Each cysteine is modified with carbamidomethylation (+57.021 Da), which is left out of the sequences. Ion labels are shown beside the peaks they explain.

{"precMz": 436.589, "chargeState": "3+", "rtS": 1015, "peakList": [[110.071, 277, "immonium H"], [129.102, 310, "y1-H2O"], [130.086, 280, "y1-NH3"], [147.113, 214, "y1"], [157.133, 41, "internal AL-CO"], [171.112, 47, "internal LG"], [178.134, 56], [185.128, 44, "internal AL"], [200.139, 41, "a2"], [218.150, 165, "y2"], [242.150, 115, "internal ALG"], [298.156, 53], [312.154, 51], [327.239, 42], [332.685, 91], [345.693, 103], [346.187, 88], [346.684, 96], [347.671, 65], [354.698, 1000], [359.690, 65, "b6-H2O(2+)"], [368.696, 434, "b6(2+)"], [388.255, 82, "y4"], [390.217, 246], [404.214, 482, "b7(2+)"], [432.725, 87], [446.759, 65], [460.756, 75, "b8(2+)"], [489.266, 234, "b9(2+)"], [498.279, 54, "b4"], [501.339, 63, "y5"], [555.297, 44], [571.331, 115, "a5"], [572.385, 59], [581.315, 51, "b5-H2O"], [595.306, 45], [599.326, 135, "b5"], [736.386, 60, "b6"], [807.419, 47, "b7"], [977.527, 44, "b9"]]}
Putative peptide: INRNTHALGLAK
Chance of being right: 99%
Could also be: none in contention
Modifications: none | Calculated monoisotopic mass: 1306.7470 Da | Explained intensity: 61% | Bond coverage: 8 of 11 | Measured neutral mass: 1306.745 Da

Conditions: Sample conditions: run type: standard. Ion dissociation was performed by HCD. Sample: chemically synthesised peptides.